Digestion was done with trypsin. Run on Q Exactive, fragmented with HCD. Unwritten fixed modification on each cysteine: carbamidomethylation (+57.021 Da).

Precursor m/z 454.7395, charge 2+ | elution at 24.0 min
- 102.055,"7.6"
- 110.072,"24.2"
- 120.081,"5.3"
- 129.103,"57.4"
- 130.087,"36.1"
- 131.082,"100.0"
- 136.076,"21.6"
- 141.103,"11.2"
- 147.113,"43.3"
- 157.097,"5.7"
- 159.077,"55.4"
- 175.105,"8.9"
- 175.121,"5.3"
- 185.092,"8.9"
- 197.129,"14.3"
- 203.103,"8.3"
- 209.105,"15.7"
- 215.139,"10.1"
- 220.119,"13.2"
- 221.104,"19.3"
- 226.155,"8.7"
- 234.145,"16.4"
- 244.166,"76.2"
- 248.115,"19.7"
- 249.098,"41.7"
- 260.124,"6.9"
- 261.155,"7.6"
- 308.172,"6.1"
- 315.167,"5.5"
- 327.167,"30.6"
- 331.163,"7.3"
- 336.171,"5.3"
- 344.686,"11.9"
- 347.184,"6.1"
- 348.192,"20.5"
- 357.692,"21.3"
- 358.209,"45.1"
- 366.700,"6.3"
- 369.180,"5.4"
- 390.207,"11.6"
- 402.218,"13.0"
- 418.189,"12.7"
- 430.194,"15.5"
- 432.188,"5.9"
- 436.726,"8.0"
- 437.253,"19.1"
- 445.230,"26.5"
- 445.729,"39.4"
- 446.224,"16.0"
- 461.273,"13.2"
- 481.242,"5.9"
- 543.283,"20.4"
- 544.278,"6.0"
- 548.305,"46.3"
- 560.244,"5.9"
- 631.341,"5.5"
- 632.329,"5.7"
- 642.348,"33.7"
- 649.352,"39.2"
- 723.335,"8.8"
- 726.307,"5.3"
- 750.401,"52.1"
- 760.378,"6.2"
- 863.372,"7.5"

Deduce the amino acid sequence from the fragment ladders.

With m/z 454.7395 and charge 2+, the precursor has a neutral mass of 907.464 Da.

y ions in order from the C-terminus, measured from water plus a proton (19.018):
y1 147.113: +128.095 = K
y2 234.145: +87.032 = S
y3 348.192: +114.047 = N
y4 461.273: +113.081 = L/I
y5 548.305: +87.032 = S
y6 649.352: +101.047 = T
y7 750.401: +101.049 = T
From the end of the y ladder to the whole peptide (MH+): 158.07 = a mass that would fit A + S, or G + T

b-ion series, N-terminus onward, starting at 1.007 (a proton):
b2 159.077: +158.070 = a mass that would fit A + S, or G + T
b3 260.124: +101.047 = T

Result: [gap 158.070]TTSLNSK, incomplete where a mass is shown. L stands for leucine or isoleucine, which have the same mass.

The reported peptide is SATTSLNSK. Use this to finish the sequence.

SA weighs 158.069, for the gap of 158.070.
Whole peptide: calculated 907.461 Da, measured 907.464.

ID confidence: 99%
Annotated peaks: y_1-H2O = 129.103, y_1-NH3 = 130.087, a_2 = 131.082, y_1 = 147.113, b_2 = 159.077, internal TT-H2O = 185.092, internal TT = 203.103, y_2 = 234.145, b_3 = 260.124, internal SLN = 315.167, y_3-NH3 = 331.163, y_3 = 348.192, y_7-H2O(2+) = 366.700, y_8-H2O(2+) = 402.218, b_5-H2O = 430.194, precursor-H2O(2+) = 445.729, precursor-NH3(2+) = 446.224, y_4 = 461.273, b_6-H2O = 543.283, y_5 = 548.305, y_6-H2O = 631.341, y_6-NH3 = 632.329, y_6 = 649.352, y_7 = 750.401